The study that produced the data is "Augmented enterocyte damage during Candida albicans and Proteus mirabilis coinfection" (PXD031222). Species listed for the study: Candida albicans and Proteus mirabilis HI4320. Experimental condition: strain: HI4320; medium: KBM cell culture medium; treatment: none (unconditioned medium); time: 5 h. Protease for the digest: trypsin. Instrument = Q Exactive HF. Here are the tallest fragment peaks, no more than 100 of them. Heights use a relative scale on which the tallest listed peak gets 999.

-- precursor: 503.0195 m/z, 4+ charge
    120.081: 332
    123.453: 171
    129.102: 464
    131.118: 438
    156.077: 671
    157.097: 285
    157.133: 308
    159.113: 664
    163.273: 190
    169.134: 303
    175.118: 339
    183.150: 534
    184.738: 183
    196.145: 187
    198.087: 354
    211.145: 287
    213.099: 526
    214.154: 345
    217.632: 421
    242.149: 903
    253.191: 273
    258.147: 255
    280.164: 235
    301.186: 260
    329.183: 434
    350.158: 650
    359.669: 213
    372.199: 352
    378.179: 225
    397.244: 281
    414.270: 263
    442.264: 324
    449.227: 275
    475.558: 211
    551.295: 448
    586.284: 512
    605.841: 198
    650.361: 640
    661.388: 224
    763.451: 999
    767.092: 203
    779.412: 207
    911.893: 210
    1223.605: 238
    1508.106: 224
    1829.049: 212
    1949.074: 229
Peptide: IASGLPLSVTQDQIHVHGH
Estimated probability: 90%
Intensity explained: 28% | Bonds covered: 7 of 18 | Protein match: Biotin carboxylase (accC, B4EX26) | Residues: 315-333
Fragment assignments: {"y1": 156.077, "y2": 213.099, "y3": 350.158, "y4": 449.227, "y5": 586.284, "b4": 329.183, "b5": 442.264, "a2": 157.133, "a4": 301.186, "a5": 414.270, "SGL internal": 258.147, "PLSV internal": 397.244}